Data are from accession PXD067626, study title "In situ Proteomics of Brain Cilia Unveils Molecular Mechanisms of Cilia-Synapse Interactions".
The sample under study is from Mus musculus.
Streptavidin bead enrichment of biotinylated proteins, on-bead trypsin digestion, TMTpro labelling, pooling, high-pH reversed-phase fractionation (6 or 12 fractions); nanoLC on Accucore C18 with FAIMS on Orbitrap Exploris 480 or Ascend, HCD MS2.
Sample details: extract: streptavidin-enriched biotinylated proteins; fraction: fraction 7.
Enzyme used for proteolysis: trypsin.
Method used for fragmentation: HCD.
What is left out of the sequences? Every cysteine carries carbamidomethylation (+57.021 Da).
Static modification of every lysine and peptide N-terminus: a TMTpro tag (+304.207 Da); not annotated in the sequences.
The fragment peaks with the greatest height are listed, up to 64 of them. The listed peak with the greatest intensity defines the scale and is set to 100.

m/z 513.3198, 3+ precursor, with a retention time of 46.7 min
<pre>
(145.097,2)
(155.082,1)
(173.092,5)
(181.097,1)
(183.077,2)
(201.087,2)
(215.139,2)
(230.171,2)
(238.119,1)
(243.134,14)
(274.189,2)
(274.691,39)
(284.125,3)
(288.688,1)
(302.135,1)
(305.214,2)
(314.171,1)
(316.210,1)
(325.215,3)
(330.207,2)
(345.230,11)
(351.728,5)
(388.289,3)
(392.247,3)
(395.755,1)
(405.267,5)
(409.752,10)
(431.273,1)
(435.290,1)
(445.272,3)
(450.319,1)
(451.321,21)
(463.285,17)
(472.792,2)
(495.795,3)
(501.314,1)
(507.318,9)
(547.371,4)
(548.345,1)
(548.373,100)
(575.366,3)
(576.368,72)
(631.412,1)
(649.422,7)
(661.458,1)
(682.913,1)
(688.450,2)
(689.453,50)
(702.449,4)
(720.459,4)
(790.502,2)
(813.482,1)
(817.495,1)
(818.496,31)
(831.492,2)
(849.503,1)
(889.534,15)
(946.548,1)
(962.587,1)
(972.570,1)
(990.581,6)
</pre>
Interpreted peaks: 451.321 = y1 +K, 548.373 = y2 +P, 274.691 = y2²⁺, 649.422 = y3 +T, 325.215 = y3²⁺, 720.459 = y4 +A, 849.503 = y5 +E, 962.587 = y6 +L, 392.247 = b1 +S, 463.285 = b2 +A, 576.368 = b3 +I, 689.453 = b4 +L, 818.496 = b5 +E, 889.534 = b6 +A, 990.581 = b7 +T, 631.412 = y3-H2O, 316.210 = y3-H2O²⁺, 702.449 = y4-H2O, 351.728 = y4-H2O²⁺, 831.492 = y5-H2O, 472.792 = y6-H2O²⁺, 445.272 = b2-H2O, 972.570 = b7-H2O, 435.290 = a2, 661.458 = a4, 790.502 = a5, 507.318 = precursor-H2O³⁺, 145.097 = internal AT-CO, 155.082 = internal AT-H2O, 173.092 = internal AT, 183.077 = internal EA-H2O, 201.087 = internal EA, 215.139 = internal LE-CO, 243.134 = internal LE, 284.125 = internal EAT-H2O, 302.135 = internal EAT, 314.171 = internal LEA, 305.214 = whole tag
Possible identities:
#1 SAILEATPK | high, 99%
Mods: only the fixed ones | Monoisotopic mass: 1536.9372 Da | Error: +0.2 ppm | Share of listed intensity explained: 88% | Bonds covered: 8 of 8 | Source protein: Ribosome-binding protein 1 (Rrbp1, Q99PL5) | Residues: 167-175 | Precursor neutral mass: 1536.938 Da